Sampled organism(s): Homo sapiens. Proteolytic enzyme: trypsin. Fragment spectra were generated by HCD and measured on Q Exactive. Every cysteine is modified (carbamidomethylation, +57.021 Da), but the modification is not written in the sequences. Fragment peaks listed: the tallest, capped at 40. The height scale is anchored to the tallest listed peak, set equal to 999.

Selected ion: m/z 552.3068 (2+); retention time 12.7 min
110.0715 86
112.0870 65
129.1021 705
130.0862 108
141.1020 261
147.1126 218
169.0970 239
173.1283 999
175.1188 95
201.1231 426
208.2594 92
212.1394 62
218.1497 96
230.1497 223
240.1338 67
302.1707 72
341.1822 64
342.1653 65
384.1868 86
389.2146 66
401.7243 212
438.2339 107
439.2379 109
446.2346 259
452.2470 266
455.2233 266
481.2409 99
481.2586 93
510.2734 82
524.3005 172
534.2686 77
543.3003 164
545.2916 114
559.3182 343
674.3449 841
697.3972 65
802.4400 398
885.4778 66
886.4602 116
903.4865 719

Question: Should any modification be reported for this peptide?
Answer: No modification to report.

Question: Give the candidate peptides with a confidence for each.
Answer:
- SLTKDLGGNAK, probability 99%

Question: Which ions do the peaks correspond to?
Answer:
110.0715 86 unassigned
112.0870 65 unassigned
129.1021 705 y1-H2O
130.0862 108 y1-NH3
141.1020 261 unassigned
147.1126 218 y1
169.0970 239 unassigned
173.1283 999 a2
175.1188 95 unassigned
201.1231 426 b2
208.2594 92 unassigned
212.1394 62 TK-H2O internal
218.1497 96 y2
230.1497 223 TK internal
240.1338 67 unassigned
302.1707 72 b3
341.1822 64 unassigned
342.1653 65 unassigned
384.1868 86 unassigned
389.2146 66 y4
401.7243 212 y8++
438.2339 107 unassigned
439.2379 109 unassigned
446.2346 259 y5
452.2470 266 y9++
455.2233 266 unassigned
481.2409 99 unassigned
481.2586 93 unassigned
510.2734 82 unassigned
524.3005 172 unassigned
534.2686 77 unassigned
543.3003 164 precursor-H2O++
545.2916 114 b5
559.3182 343 y6
674.3449 841 y7
697.3972 65 unassigned
802.4400 398 y8
885.4778 66 y9-H2O
886.4602 116 b9
903.4865 719 y9

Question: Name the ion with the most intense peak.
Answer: Ion a2 is the peak at m/z 173.1283: the first 2 residues (SL), charge 1+, minus CO.